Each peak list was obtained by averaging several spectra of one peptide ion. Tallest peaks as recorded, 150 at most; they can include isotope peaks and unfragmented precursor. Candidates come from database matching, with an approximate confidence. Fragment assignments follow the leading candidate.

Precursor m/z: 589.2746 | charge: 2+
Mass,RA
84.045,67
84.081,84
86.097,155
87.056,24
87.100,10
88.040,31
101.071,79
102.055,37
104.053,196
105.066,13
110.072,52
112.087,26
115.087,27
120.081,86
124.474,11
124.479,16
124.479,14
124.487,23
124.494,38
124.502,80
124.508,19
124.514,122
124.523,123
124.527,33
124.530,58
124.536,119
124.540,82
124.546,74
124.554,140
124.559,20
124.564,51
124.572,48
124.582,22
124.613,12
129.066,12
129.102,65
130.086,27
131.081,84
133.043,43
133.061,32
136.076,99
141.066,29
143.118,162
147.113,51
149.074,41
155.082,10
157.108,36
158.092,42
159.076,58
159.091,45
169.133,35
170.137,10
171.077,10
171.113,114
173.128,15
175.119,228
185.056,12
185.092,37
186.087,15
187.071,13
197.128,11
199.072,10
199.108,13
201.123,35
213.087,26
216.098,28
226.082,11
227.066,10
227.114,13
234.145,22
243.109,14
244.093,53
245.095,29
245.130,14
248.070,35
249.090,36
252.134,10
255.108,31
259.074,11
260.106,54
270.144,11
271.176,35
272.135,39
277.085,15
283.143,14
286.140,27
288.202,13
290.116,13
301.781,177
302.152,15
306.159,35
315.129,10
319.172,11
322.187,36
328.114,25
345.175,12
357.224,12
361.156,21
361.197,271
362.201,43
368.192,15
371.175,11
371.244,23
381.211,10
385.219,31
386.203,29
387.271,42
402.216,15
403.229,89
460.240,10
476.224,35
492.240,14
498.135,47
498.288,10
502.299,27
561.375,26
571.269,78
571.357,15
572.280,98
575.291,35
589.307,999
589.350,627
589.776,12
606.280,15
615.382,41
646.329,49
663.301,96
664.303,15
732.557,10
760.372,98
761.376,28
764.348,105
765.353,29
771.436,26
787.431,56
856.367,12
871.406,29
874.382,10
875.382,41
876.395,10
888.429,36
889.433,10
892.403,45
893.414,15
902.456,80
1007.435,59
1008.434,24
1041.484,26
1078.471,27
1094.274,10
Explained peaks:
* 175.119 = y1
* 361.197 = y2
* 476.224 = y3
* 575.291 = y4
* 646.329 = y5
* 760.372 = y6
* 888.429 = y7
* 159.076 = b2
* 290.116 = b3
* 157.108 = y1-18
* 158.092 = y1-17
* 871.406 = y7-17
* 141.066 = b2-18
* 131.081 = a2
* 286.140 = int(AVD)
* 84.045 = Q-17 immonium
* 87.056 = N immonium
* 88.040 = D immonium
* 101.071 = Q immonium
* 104.053 = M immonium
* 112.087 = R-17 immonium
* 159.091 = W immonium
* 362.201 = y2 isotope
* 761.376 = y6 isotope
* 889.433 = y7 isotope
Best candidate: SAMQNAVDWR - 99%
PTMs: none; Formula: C49H76N16O16S; Calculated mass: 1176.5346 Da; Residues whose order the peaks leave open: S1-A2

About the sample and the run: The sample was taken from Escherichia coli. How were the ions fragmented? By HCD.